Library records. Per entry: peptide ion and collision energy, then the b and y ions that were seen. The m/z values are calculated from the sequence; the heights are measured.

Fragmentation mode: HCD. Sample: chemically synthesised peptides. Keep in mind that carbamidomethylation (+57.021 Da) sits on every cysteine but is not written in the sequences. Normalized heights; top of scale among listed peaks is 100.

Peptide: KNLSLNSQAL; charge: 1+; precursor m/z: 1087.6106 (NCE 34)
556.345 [100] b5
956.516 [59] b9
670.388 [58] b6
356.229 [56] b3
885.479 [56] b8
757.420 [46] b7
443.261 [43] b4
243.145 [32] b2
331.198 [9] y3
418.230 [7] y4
732.389 [7] y7
845.473 [7] y8
132.102 [6] y1
532.273 [6] y5
645.357 [6] y6

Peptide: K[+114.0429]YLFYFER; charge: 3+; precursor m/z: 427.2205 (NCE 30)
614.293 [100] y4
451.230 [92] y3
136.074 [81] immonium Y
761.362 [59] y5
519.293 [52] b3
175.119 [29] y1
304.162 [25] y2
406.208 [23] b2
666.361 [19] b4
874.446 [7] y6
307.650 [5] y4 2+
226.119 [3] y3 2+
553.271 [3] b7 2+

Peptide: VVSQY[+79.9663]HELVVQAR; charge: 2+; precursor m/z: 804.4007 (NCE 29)
705.332 [100] y11 2+
473.283 [22] y4
951.537 [22] y8
754.867 [16] y12 2+
685.436 [14] y6
572.352 [13] y5
814.478 [13] y7
1135.518 [13] b9
374.215 [11] y3
1036.450 [11] b8
1194.567 [11] y9
1409.657 [11] y11
597.787 [9] y9 2+
923.366 [9] b7
1234.587 [8] b10
661.816 [7] y10 2+
199.144 [6] b2
175.119 [5] y1
657.264 [5] b5
794.323 [5] b6
246.156 [4] y2
414.235 [1] b4
476.272 [1] y8 2+
1362.645 [1] b11

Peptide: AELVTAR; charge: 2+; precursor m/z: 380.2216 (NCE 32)
559.356 [100] y5
446.272 [68] y4
201.087 [57] b2
347.204 [57] y3
175.119 [47] y1
246.156 [8] y2
688.399 [6] y6
314.171 [4] b3
223.640 [2] y4 2+

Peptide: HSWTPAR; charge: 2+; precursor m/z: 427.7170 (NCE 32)
717.368 [100] y6
175.119 [55] y1
630.336 [53] y5
225.098 [47] b2
444.257 [22] y4
343.209 [19] y3

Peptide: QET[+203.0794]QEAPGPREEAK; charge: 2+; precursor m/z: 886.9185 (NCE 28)
883.463 [100] y8
954.500 [40] y9
218.150 [24] y2
1083.543 [15] y10
258.108 [13] b2
1211.601 [5] y11
147.113 [4] y1

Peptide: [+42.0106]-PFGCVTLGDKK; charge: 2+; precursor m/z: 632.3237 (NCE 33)
977.508 [100] y9
287.139 [62] b2
1124.577 [57] y10
661.388 [48] y6
344.160 [44] b3
275.208 [40] y2
447.256 [35] y4
760.456 [35] y7
920.487 [35] y8
560.340 [21] y5
504.191 [14] b4
489.258 [13] y9 2+
147.113 [11] y1
390.235 [7] y3
704.307 [7] b6
460.747 [4] y8 2+
603.260 [3] b5

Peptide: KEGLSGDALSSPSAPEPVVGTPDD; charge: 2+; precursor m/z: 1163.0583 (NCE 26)
346.124 [100] y3
799.383 [26] y8
1045.516 [26] b11
1025.479 [24] y10
1300.638 [20] b14
603.262 [19] y6
990.500 [15] b21 2+
911.465 [14] b19 2+
871.452 [11] b9
504.194 [10] y5
861.931 [10] b18 2+
958.484 [10] b10
1280.600 [9] y13
447.172 [8] y4
1526.733 [7] b16
939.976 [6] b20 2+
1096.516 [5] y11
1229.601 [5] b13
687.331 [4] b7
758.368 [4] b8
812.397 [4] b17 2+
428.250 [3] b4
763.870 [3] b16 2+
249.072 [2] y2
572.304 [1] b6

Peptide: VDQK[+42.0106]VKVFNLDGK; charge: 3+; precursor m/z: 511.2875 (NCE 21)
716.893 [100] y12 2+
659.380 [62] y11 2+
595.351 [17] y10 2+
215.103 [15] b2
204.134 [10] y2
510.298 [10] y9 2+
664.864 [10] b11 2+
693.357 [10] y6
792.425 [8] y7
612.335 [7] b5
460.764 [6] y8 2+
370.719 [5] b6 2+
420.253 [5] b7 2+
513.267 [5] b4
546.288 [5] y5
343.161 [3] b3
347.182 [2] y6 2+
396.716 [2] y7 2+
432.245 [2] y4
740.430 [2] b6
839.499 [2] b7
319.161 [1] y3
493.787 [1] b8 2+
550.809 [1] b9 2+

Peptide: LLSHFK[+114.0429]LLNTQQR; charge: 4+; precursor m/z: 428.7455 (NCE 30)
303.178 [100] y2
431.236 [76] y3
532.284 [63] y4
646.327 [44] y5
175.119 [27] y1
840.473 [27] b6
227.175 [22] b2
420.740 [16] b6 2+
953.557 [13] b7
477.282 [11] b7 2+
759.411 [11] y6
266.646 [9] y4 2+
421.239 [7] y9 3+
598.335 [7] b5
533.824 [6] b8 2+
743.400 [6] y11 2+
394.233 [5] b9 3+
451.266 [5] b4
641.369 [4] b10 2+
872.495 [3] y7
1066.641 [3] b8
216.122 [2] y3 2+
380.209 [2] y6 2+
590.846 [2] b9 2+
631.354 [2] y9 2+
427.915 [1] b10 3+

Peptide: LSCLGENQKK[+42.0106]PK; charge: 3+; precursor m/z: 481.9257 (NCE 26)
665.843 [100] y11 2+
622.327 [68] y10 2+
485.769 [27] y8 2+
542.311 [26] y9 2+
201.123 [13] b2
244.166 [10] y2
970.532 [8] y8
361.154 [4] b3
414.271 [4] y3
392.737 [3] y6 2+
784.468 [3] y6
147.113 [2] y1
1083.616 [2] y9
457.259 [1] y7 2+
670.425 [1] y5
913.510 [1] y7